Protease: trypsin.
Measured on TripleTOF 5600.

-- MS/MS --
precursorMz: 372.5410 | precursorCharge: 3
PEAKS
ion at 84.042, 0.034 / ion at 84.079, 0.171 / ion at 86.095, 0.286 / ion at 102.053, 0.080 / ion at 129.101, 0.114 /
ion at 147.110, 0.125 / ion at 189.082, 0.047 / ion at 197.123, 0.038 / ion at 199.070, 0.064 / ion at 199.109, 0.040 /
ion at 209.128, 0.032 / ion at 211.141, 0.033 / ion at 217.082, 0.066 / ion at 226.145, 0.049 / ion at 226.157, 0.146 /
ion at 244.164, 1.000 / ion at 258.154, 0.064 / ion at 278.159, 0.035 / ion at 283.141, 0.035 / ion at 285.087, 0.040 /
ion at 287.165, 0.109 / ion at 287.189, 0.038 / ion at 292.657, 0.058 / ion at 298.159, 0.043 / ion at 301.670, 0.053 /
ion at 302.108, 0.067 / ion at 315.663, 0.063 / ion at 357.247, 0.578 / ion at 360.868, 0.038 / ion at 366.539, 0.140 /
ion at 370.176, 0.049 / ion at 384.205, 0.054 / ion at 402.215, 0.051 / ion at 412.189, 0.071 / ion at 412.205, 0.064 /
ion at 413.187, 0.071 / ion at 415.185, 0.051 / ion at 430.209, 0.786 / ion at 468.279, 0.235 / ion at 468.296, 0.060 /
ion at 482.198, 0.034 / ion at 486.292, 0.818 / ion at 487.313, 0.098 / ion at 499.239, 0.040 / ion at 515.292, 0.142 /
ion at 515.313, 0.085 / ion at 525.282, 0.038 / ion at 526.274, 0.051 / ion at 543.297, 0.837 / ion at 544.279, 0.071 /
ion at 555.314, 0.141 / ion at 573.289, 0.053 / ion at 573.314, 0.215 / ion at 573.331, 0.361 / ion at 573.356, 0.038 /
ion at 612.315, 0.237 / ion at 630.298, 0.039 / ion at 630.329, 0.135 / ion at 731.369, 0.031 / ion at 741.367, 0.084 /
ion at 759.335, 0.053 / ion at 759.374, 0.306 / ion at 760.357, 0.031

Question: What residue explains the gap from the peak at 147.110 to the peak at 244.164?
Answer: Peak-to-peak difference 97.054; matches proline (P), residue mass 97.053.

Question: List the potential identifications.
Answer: KWDLSELPK [0.99]

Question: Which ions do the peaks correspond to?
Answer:
m/z 86.095: imm L/I
m/z 129.101: y1-18
m/z 147.110: y1
m/z 199.070: int SE-18
m/z 217.082: int SE
m/z 226.157: y2-18
m/z 244.164: y2
m/z 278.159: y5-18^2
m/z 287.165: y5^2
m/z 287.189: a2
m/z 298.159: b2-17
m/z 315.663: b5^2
m/z 357.247: y3
m/z 366.539: precursor-18^3
m/z 402.215: a3
m/z 412.205: b3-18
m/z 413.187: b3-17
m/z 430.209: b3
m/z 468.279: y4-18
m/z 486.292: y4
m/z 525.282: b4-18
m/z 526.274: b4-17
m/z 543.297: b4
m/z 555.314: y5-18
m/z 573.331: y5
m/z 612.315: b5-18
m/z 630.329: b5
m/z 731.369: a6
m/z 741.367: b6-18
m/z 759.374: b6

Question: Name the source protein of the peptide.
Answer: Probable ATP-dependent RNA helicase DDX17 (DDX17, Q92841), residues 121 to 129.

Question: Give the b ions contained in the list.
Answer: b3, b4, b5 and b6.

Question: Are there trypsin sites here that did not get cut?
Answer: 1, located after K1.